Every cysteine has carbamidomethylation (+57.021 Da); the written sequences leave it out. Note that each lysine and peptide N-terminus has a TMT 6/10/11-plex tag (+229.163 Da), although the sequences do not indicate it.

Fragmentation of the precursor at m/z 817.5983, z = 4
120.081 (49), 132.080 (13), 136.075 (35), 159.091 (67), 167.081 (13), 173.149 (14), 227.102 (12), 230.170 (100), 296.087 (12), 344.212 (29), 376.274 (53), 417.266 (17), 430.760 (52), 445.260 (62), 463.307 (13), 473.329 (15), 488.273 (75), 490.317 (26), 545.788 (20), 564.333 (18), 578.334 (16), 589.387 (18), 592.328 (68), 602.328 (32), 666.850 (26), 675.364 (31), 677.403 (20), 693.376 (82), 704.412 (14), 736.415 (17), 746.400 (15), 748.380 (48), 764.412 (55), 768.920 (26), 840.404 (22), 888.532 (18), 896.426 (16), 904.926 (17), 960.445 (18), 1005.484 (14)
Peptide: NTFTAWS[Phospho]DEES[Phospho]DYEIDDRDVNK
Match confidence: 99%
Mods: phosphorylation on S7 and phosphorylation on S11; Theoretical neutral mass: 3266.3736 Da; Mass error: -2.9 ppm; Backbone bonds with an ion: 15 of 21; Source protein: La-related protein 1 (LARP1, Q6PKG0); Residues: 621-642; Organism: Homo sapiens; Neutral mass: 3266.364 Da
Assigned peaks: immonium F 120.081, immonium Y 136.075, immonium W 159.091, intact tag 230.170, b1 344.212, y1 376.274, a2 417.266, y5++ 430.760, b2 445.260, y6++ 488.273, y2 490.317, y7++ 545.788, a3 564.333, y3 589.387, b3 592.328, y8++ 602.328, y9++ 666.850, b4-H2O 675.364, b4 693.376, y4 704.412, a5 736.415, b5-H2O 746.400, y10++ 748.380, b5 764.412, y12-H3PO4++ 840.404, y13-H3PO4++ 904.926

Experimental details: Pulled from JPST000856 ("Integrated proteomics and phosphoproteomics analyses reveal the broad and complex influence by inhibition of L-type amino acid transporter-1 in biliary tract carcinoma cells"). organism=Homo sapiens. Recorded for this sample: strain: HuCCT1; material: biliary tract cancer cells; extract: IMAC phosphopeptide enrichment. The peptides come from proteins digested with trypsin. Measurements were performed with Q Exactive as the instrument.